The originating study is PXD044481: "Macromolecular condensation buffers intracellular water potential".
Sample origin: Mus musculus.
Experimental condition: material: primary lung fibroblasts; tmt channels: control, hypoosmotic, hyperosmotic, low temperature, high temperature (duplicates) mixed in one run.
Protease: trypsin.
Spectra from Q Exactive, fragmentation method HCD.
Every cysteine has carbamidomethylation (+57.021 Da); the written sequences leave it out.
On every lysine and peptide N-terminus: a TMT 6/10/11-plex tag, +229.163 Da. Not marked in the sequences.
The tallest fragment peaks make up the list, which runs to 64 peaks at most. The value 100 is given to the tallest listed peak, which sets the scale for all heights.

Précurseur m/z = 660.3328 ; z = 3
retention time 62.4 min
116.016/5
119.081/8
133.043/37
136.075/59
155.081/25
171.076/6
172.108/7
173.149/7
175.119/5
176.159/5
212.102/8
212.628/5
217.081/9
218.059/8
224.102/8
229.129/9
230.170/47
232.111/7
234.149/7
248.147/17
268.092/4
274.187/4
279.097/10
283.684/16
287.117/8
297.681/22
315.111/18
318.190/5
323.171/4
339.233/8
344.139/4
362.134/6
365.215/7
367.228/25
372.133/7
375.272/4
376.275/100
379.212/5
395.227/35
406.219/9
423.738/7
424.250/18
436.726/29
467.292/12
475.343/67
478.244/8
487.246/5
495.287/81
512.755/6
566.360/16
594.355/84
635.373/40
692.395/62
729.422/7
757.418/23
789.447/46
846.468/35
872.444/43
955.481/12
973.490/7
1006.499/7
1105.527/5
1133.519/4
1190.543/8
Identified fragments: 133.04: imm C(cam) | 136.08: imm Y | 155.08: int(GP) | 212.10: int(GPG) | 212.63: b_2^2 | 217.08: int(DT) | 218.06: int(CG) | 230.17: intact tag | 248.15: b_3^2 | 279.10: int(YD) | 297.68: b_4^2 | 315.11: int(CGP) | 318.19: y_3^2 | 339.23: a_1 | 367.23: b_1 | 372.13: int(CGPG) | 376.28: y_1 | 379.21: b_5^2 | 395.23: y_5^2 | 423.74: y_6^2 | 424.25: b_2 | 436.73: b_6^2 | 467.29: a_3 | 475.34: y_2 | 478.24: b_7-18^2 | 487.25: b_7^2 | 495.29: b_3 | 566.36: a_4 | 594.36: b_4 | 635.37: y_3 | 692.40: y_4 | 729.42: a_5 | 757.42: b_5 | 789.45: y_5 | 846.47: y_6 | 872.44: b_6 | 955.48: b_7-18 | 973.49: b_7 | 1006.50: y_7 | 1105.53: a_8 | 1133.52: b_8 | 1190.54: b_9
First choice: HGAVYDTCGPGCVK (prob. 99%)
Formula: C79[13C]8H137N21[15N]2O25S2; Theoretical neutral mass: 1977.9806 Da; Error: -2.1 ppm; Matched intensity: 88%; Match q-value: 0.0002; From protein: BMP-binding endothelial regulator protein (Bmper, Q8CJ69); Residues: 631-644; Species: Mus musculus; Precursor neutral mass: 1977.977 Da; Order taken from the database: none